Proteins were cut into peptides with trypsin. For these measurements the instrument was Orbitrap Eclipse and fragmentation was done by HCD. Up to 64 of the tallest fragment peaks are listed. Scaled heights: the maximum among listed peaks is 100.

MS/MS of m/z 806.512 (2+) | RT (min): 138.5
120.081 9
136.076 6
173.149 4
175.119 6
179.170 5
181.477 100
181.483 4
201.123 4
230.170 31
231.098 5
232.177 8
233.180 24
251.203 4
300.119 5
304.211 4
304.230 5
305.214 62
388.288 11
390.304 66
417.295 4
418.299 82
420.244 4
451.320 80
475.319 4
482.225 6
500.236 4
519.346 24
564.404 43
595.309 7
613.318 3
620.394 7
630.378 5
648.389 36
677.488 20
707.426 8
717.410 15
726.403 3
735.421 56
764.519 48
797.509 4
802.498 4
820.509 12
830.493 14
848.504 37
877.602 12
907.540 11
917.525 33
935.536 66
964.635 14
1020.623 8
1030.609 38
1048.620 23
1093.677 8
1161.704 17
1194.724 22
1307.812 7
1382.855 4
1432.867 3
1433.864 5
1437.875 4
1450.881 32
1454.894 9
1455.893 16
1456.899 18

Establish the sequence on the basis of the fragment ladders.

At charge 2+, a precursor m/z of 806.512 gives a neutral mass of 1611.009 Da.

y series read C-terminus first; origin at water plus a proton (19.018):
y1 451.320: +432.302 = K(+304.21)
y2 564.404: +113.084 = L/I
y3 677.488: +113.084 = L/I
y4 764.519: +87.031 = S
y5 877.602: +113.083 = L/I
y6 964.635: +87.033 = S
y7 1093.677: +129.042 = E
y8 1194.724: +101.047 = T
Step from the final y ion to the whole peptide (MH+): 417.29 = L/I with the terminal +304.21

b series, read from the N-terminus, starting from a proton (1.007):
b1 418.299: +417.292 = L/I with the terminal +304.21
b2 519.346: +101.047 = T
b3 648.389: +129.043 = E
b4 735.421: +87.032 = S
b5 848.504: +113.083 = L/I
b6 935.536: +87.032 = S
b7 1048.620: +113.084 = L/I
b8 1161.704: +113.084 = L/I
Whole peptide (MH+, less water) minus the last b ion: 432.30 = K(+304.21)

The sequence assigned to this spectrum is (tmtpro)-ITESLSLLK(tmtpro), and its computed mass is 1611.010 Da. The steps do not tell L from I, so the letters chosen there are not shown by the ladders.

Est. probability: 95%
Peaks accounted for: 451.320 y1, 564.404 y2, 677.488 y3, 764.519 y4, 877.602 y5, 964.635 y6, 1093.677 y7, 1194.724 y8, 418.299 b1, 519.346 b2, 648.389 b3, 735.421 b4, 848.504 b5, 935.536 b6, 1048.620 b7, 1161.704 b8, 630.378 b3-H2O, 717.410 b4-H2O, 830.493 b5-H2O, 917.525 b6-H2O, 1030.609 b7-H2O, 390.304 a1, 620.394 a3, 707.426 a4, 820.509 a5, 907.540 a6, 1020.623 a7, 797.509 precursor-H2O²⁺, 201.123 int(SL), 231.098 int(TE), 305.214 tag ion